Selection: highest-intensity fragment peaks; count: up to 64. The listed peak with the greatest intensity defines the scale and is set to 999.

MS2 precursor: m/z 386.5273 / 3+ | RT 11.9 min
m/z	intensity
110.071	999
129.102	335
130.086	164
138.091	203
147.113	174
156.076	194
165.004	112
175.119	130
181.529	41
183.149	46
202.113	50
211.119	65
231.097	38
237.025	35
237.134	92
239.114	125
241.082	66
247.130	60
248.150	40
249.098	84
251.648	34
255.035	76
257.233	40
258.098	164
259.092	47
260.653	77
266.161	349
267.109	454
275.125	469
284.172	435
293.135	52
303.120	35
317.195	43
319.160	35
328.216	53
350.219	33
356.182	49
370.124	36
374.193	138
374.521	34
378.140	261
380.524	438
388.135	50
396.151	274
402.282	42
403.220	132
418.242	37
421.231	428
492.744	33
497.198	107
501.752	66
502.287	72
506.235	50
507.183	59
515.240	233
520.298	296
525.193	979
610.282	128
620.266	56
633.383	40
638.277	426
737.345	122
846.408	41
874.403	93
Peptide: HEEEIVHHK
Match confidence: 0.99
Monoisotopic mass: 1156.5625 Da
Precursor error: -2.1 ppm
Bond coverage: 7 of 8
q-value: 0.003
Protein match: ATPase inhibitor, mitochondrial (ATP5IF1, Q9UII2)
Residues: 74-82
Species: Homo sapiens
Observed mass: 1156.560 Da
Cleavage: one end was not made by the enzyme
Residues whose order the peaks leave open: H1-E2
Peak assignments: 110.07 imm(H), 129.10 y(1)-H2O, 130.09 y(1)-NH3, 147.11 y(1), 211.12 y(3)^2, 231.10 internal EE-CO, 237.13 internal VH, 239.11 a(2), 241.08 internal EE-H2O, 247.13 internal HH-CO, 249.10 b(2)-H2O, 259.09 internal EE, 260.65 y(4)^2, 266.16 y(2)-H2O, 267.11 b(2), 275.13 internal HH, 284.17 y(2), 317.20 y(5)^2, 350.22 internal IVH, 370.12 internal EEE-H2O, 374.19 internal VHH, 378.14 b(3)-H2O, 380.52 precursor-H2O^3, 388.14 internal EEE, 396.15 b(3), 403.22 y(3)-H2O, 421.23 y(3), 497.20 a(4), 501.75 y(8)-H2O^2, 502.29 y(4)-H2O, 506.24 b(8)^2, 507.18 b(4)-H2O, 520.30 y(4), 525.19 b(4), 610.28 a(5), 620.27 b(5)-H2O, 633.38 y(5), 638.28 b(5), 737.35 b(6), 846.41 a(7), 874.40 b(7)

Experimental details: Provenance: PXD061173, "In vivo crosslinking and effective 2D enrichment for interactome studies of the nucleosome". The sample material stems from Homo sapiens. Sample details: strain: K562; material: whole cells; treatment: in vivo crosslinking with DSBSO; dose: 2 mM DSBSO; extract: DBCO bead affinity enrichment of crosslinked peptides, size exclusion fractionation; fraction: SEC fraction 9. Proteolysis was carried out with trypsin. Tandem mass spectra were obtained on Orbitrap Eclipse by means of HCD fragmentation.